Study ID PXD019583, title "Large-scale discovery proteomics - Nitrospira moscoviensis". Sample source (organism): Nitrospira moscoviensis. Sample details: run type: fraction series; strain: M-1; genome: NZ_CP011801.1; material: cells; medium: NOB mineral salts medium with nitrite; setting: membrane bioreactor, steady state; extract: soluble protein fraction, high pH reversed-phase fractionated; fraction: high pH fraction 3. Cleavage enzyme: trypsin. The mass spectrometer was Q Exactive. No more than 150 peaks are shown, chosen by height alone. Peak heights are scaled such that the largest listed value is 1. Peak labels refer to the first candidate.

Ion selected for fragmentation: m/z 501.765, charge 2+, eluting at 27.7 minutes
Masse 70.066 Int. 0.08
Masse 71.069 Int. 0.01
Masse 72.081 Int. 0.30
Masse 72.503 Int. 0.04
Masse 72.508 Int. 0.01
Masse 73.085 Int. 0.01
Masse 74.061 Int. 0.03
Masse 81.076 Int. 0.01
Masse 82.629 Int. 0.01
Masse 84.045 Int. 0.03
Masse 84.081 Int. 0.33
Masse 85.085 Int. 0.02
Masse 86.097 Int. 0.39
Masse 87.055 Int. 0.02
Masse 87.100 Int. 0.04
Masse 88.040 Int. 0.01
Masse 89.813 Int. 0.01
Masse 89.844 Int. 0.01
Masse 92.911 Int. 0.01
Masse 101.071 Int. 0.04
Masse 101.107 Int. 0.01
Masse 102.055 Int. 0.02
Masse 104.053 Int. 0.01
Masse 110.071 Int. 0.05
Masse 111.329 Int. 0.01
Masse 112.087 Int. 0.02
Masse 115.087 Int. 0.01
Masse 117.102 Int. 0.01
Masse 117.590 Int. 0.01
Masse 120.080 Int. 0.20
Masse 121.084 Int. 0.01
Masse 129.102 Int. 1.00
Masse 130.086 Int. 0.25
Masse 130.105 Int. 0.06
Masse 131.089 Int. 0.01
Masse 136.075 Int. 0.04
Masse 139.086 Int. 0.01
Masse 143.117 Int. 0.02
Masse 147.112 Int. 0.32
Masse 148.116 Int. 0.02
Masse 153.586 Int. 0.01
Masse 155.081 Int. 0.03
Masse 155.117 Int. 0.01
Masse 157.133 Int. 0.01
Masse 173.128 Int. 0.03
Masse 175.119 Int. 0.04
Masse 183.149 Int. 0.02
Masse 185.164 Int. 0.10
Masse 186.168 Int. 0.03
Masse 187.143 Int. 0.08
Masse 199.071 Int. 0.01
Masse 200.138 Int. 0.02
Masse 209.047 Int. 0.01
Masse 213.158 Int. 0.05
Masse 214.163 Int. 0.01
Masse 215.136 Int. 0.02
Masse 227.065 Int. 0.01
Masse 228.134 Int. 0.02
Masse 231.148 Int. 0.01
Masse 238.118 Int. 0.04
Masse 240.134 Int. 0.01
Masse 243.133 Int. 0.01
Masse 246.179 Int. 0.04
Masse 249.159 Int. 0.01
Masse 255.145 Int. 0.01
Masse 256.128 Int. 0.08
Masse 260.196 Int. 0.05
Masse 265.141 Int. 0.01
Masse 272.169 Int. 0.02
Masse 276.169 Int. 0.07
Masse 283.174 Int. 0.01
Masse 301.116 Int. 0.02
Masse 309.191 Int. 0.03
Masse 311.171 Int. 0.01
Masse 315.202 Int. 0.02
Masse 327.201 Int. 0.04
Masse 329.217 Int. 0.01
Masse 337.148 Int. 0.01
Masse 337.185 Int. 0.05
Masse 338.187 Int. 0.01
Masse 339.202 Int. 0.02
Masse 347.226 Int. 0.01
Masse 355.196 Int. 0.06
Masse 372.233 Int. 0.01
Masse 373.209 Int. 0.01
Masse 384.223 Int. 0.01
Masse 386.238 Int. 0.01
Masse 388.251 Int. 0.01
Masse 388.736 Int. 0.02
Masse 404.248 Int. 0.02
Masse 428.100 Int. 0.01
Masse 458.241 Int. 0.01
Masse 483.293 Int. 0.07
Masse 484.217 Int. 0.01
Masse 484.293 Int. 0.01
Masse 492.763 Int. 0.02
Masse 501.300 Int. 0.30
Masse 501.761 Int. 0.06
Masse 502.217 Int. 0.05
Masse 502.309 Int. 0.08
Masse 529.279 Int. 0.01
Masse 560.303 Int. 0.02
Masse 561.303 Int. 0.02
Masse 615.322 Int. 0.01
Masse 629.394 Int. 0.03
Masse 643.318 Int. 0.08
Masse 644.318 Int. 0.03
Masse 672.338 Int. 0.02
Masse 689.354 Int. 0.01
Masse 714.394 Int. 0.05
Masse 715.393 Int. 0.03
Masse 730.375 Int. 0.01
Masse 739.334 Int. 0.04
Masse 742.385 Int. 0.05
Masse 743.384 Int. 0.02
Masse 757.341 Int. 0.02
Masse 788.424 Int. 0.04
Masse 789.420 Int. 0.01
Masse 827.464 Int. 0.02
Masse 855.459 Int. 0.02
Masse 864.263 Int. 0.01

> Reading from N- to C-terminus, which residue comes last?
That is lysine (K).

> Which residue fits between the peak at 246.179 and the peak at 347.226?
The match is threonine (T): gap 101.047, residue mass 101.048.

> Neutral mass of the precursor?
1001.515 Da = 2 × (m/z − 1.00728).

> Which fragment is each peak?
147.112 -> y1 +K, 246.179 -> y2 +V, 347.226 -> y3 +T, 404.248 -> y4 +G, 629.394 -> y6 +KP, 315.202 -> y6(2+), 388.736 -> y7(2+) +F, 227.065 -> b2 +[Gln->pyro-Glu]-QD, 757.341 -> b7, 129.102 -> y1-H2O, 130.086 -> y1-NH3, 329.217 -> y3-H2O, 386.238 -> y4-H2O, 483.293 -> y5-H2O, 484.217 -> b4-H2O, 739.334 -> b7-H2O, 84.045 -> a1, 199.071 -> a2, 492.763 -> p-H2O(2+), 501.761 -> p(2+), 238.118 -> int PGT-H2O, 256.128 -> int PGT, 283.174 -> int KPG, 355.196 -> int PGTV, 384.223 -> int KPGT, 70.066 -> immonium P, 72.081 -> immonium V, 74.061 -> immonium T, 84.081 -> immonium K-NH3, 88.040 -> immonium D, 101.071 -> immonium Q, 101.107 -> immonium K, 120.080 -> immonium F, 71.069 -> immonium P iso1, 73.085 -> immonium V iso1, 85.085 -> immonium K-NH3 iso1, 121.084 -> immonium F iso1, 130.105 -> y1-H2O iso1, 131.089 -> y1-NH3 iso1, 148.116 -> y1 iso1, 484.293 -> y5-H2O iso1

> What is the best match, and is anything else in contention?
- [Gln->pyro-Glu]-QDFKPGTVK, 99%

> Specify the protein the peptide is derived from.
Lipoprotein (NITMOv2_1259, A0A0K2GAQ7), residues 87 to 95.

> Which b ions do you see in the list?
b2 and b7.

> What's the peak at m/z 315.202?
It is y6(2+) at m/z 315.202: the last 6 residues (KPGTVK), charge 2+.

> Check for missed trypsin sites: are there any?
None present.